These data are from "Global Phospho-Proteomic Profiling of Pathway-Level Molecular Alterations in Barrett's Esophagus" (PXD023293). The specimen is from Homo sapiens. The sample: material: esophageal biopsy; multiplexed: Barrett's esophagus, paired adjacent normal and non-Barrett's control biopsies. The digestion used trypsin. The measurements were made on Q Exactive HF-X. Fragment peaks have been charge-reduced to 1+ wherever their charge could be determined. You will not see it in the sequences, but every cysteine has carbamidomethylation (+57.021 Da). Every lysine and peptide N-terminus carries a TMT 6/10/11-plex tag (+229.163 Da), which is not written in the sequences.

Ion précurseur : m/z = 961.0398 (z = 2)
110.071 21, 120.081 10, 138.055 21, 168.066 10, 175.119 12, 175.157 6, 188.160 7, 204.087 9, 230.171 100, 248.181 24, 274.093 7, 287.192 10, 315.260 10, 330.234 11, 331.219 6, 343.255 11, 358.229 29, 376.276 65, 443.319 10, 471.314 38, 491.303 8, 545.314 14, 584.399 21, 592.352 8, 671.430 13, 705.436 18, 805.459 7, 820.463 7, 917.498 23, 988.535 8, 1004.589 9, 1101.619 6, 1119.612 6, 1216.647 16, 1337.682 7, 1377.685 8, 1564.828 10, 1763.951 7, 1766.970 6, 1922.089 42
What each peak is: 376.276: y(1), 491.303: y(2), 592.352: y(3), 705.436: y(4), 820.463: y(5), 1004.589: y(7), 1119.612: y(8), 1337.682: y(10), 287.192: b(1), 358.229: b(2), 471.314: b(3), 584.399: b(4), 671.430: b(5), 917.498: b(7), 988.535: b(8), 1101.619: b(9), 1216.647: b(10), 330.234: a(2), 443.319: a(3), 230.171: intact tag
Top candidate: GALLSMDALDLTDK
Certainty: 0.99
Other candidates: none
PTMs: only the fixed ones; Formula: C78[13C]8H147N17[15N]2O27S; Precursor error: +0.4 ppm; Bonds covered: 13 of 13; Protein's organism: Homo sapiens; Neutral mass: 1920.065 Da; Order not shown by the fragments: none